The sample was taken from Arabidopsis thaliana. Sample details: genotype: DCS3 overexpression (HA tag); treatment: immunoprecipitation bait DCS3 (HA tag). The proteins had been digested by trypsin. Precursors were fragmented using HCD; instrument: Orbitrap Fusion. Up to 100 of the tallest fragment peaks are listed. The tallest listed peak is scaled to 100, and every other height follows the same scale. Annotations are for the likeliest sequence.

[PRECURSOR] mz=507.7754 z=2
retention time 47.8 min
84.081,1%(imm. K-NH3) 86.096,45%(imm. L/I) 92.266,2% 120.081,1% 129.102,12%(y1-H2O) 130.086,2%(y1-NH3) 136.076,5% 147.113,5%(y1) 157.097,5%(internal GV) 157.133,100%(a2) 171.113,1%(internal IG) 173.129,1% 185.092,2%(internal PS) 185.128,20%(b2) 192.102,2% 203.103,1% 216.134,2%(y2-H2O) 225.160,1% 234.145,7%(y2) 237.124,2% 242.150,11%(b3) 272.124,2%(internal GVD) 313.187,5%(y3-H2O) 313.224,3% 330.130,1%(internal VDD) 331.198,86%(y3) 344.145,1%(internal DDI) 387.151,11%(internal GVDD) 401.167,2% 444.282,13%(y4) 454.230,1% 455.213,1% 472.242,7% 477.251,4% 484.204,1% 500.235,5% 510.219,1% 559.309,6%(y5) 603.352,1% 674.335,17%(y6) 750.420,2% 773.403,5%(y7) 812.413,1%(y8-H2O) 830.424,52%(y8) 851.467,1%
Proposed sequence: AIGVDDIPSK, 99%
Calculated mass: 1013.5393 Da
Precursor error: -3.0 ppm
Bond coverage: 8 of 9
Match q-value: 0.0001
Termini: one end was not made by the enzyme
Order not fixed by the main ion series: A1-I2